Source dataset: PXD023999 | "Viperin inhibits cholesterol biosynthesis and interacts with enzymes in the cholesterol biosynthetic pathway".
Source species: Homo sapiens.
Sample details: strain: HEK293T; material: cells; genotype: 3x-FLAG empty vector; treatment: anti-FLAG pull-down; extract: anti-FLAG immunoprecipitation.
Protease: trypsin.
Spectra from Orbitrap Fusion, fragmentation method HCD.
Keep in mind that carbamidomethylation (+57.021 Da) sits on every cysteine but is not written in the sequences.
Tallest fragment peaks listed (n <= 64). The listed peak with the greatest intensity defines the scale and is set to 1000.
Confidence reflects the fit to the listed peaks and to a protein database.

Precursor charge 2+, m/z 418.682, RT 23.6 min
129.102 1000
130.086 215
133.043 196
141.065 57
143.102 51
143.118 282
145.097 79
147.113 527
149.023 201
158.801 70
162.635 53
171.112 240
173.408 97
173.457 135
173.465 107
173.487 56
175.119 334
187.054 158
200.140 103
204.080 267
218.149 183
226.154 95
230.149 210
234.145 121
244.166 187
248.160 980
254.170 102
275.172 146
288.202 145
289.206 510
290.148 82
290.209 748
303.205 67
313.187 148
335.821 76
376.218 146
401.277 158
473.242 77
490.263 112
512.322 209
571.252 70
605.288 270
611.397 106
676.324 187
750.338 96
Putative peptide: CADNTGAK - 99%
Modifications: only the fixed ones; Monoisotopic mass: 835.3494 Da; Explained intensity: 36%; Protein: Large ribosomal subunit protein uL14 (RPL23, P62829); Residues: 28-35; Species: Homo sapiens; Specificity: one end was not made by the enzyme
Fragment annotation: 129.10: y1-H2O, 147.11: y1, 605.29: y6, 204.08: a2, 130.09: y1-NH3, 133.04: a1, 676.32: y7, 218.15: y2, 275.17: y3, 376.22: y4, 490.26: y5, 200.14: y2-H2O, 473.24: y5-NH3